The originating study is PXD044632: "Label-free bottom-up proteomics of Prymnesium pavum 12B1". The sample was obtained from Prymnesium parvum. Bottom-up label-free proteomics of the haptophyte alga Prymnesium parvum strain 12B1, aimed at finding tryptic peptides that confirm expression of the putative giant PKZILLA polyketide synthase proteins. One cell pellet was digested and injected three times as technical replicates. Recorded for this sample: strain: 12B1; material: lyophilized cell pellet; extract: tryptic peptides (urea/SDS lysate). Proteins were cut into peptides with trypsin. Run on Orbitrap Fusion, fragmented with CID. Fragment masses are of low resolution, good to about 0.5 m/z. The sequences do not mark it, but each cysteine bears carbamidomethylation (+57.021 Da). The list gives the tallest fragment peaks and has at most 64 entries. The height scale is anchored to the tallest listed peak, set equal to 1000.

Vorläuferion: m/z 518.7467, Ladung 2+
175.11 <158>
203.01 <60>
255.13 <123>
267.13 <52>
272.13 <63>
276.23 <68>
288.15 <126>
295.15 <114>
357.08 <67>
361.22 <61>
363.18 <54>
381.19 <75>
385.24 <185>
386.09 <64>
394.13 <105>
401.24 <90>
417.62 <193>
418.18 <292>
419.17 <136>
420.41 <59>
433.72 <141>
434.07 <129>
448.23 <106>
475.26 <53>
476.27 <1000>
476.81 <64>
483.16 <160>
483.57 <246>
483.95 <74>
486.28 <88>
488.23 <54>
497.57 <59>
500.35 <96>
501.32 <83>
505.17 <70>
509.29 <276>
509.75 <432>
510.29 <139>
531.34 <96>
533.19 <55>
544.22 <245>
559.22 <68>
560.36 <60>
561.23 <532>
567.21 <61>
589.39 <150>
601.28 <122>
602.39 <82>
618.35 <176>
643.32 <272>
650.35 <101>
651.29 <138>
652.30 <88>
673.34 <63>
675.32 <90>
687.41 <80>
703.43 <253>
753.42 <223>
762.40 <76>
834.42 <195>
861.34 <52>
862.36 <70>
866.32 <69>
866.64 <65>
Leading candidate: SDMNIGMLR 0.99
Mods: none; Monoisotopic mass: 1035.4841 Da; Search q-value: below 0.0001; Source protein: Metalloendopeptidase (AB1Y20_018467, A0AB34JNE4); Protein positions: 477-485; Organism: Prymnesium parvum; Measured neutral mass: 1035.479 Da; Residues the ladder does not order: none
Peak assignments: y1 or a2 175.11; b2 203.01; y2 288.15; y5++ 295.15; y3-H2O 401.24; b4 448.23; y8++ 475.26; y4 476.27; precursor-H2O++ 509.75; a5 533.19; b5-NH3 544.22; b5 561.23; y5 589.39; b6-NH3 601.28; b6 618.35; y6 703.43; y7 834.42; b8 862.36